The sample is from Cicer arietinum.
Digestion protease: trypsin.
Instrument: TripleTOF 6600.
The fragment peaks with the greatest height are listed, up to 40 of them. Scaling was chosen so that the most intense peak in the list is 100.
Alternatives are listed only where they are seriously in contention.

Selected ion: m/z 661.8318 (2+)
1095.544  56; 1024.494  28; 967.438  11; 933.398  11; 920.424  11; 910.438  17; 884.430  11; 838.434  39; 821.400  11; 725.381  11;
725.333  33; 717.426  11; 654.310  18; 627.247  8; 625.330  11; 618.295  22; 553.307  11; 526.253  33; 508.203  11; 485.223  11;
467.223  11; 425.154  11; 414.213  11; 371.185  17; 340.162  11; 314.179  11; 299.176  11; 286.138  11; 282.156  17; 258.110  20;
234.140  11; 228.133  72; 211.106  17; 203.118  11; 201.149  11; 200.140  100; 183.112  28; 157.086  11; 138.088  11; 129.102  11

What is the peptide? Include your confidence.
NLAGEIAQEYSK
Assignment confidence: 0.99

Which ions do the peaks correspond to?
mz,ion
200.140,a2
228.133,b2
1095.544,y10
838.434,y7
725.333,y6
526.253,y4
1024.494,y9
258.110,internal-QE
654.310,y5
211.106,b2-NH3
508.203,internal-QEYS
129.102,y1-H2O
299.176,b3
467.223,b5-H2O
821.400,y7-NH3

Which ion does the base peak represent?
It is a2 at m/z 200.140: the first 2 residues (NL), charge 1+, minus CO.